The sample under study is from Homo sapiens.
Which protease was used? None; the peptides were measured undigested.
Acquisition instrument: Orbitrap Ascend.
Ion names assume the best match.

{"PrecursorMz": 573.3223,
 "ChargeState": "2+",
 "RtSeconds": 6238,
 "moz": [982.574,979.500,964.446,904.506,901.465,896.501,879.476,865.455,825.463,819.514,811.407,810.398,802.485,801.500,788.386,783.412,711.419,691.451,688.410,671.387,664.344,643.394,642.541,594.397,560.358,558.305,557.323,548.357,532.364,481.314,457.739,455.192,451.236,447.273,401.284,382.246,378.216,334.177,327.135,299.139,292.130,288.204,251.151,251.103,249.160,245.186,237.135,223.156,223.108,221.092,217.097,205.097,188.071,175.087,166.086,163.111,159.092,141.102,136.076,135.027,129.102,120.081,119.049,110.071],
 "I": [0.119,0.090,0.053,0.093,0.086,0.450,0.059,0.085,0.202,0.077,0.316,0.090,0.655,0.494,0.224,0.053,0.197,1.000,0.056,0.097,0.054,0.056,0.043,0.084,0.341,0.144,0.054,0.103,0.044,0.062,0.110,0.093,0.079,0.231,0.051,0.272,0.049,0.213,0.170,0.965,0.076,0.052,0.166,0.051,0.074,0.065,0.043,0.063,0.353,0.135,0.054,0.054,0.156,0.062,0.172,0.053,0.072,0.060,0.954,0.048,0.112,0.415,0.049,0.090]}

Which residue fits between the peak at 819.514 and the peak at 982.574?
It works out to 163.060, which fits tyrosine (Y) (residue mass 163.063).

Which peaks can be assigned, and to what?
imm H	110.071
imm Y	136.076
HL-CO internal	223.156
VH internal	237.135
y2+	245.186
HL internal	251.151
YQ internal	292.130
a2+	299.139
b2+	327.135
y3+	382.246
PLVH internal	447.273
b7++	451.236
b3+	455.192
y4+	481.314
PLVHL internal	560.358
y5+	594.397
y6+	691.451
y7-NH3+	802.485
y7+	819.514
b7+	901.465
y8+	982.574

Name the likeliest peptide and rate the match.
YYQPLVHLL
Probability: 99%
Also possible: n/a
Another precursor seems to contribute: SYANYFIRL (2+, m/z 573.80): b2+ 251.103, y2+ 288.204, y4+ 548.357, y5+ 711.419, y6+ 825.463, y7+ 896.501